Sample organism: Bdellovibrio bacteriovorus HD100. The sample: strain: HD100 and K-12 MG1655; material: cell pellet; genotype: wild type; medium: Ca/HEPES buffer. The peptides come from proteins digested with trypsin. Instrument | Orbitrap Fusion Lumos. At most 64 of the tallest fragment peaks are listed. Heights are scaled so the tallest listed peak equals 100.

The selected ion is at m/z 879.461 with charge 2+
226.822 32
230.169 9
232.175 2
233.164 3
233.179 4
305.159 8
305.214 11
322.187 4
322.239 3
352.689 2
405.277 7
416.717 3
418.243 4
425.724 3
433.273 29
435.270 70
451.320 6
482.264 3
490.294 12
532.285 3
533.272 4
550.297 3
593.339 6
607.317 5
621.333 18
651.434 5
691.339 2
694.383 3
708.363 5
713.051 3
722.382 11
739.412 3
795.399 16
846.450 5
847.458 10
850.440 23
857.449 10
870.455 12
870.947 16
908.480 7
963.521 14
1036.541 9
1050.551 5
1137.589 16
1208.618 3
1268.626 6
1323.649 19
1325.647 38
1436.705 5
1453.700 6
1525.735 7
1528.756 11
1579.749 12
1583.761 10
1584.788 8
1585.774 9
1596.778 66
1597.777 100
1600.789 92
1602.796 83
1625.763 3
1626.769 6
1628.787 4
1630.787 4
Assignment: (tmtpro)-QGMTQISTGDLFR
P(correct): 99%
Mods: a TMTpro tag on the N-terminus
Molecular formula: C69[13C]7H125N19[15N]2O24S
Calculated mass: 1756.9103 Da
Explained intensity: 42%
Bond coverage: 11 of 12
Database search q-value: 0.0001
Taxon: Bdellovibrio bacteriovorus
Measured neutral mass: 1756.907 Da
Residues whose order the peaks leave open: F12-R13
Assignments:
y2 322.19
y3 435.27
y4 550.30
y5 607.32
y6 708.36
y7 795.40
y8 908.48
y9 1036.54
y10 1137.59
y11 1268.63
y12 1325.65
b1 433.27
b2 490.29
b3 621.33
b4 722.38
b5 850.44
b6 963.52
b7 1050.55
b9 1208.62
b10 1323.65
y2-NH3 305.16
y3-NH3 418.24
y4-H2O 532.29
y4-NH3 533.27
y6-NH3 691.34
a1 405.28
a3 593.34
a4 694.38
prec-H2O^2+ 870.46
prec-NH3^2+ 870.95
cleaved tag 305.21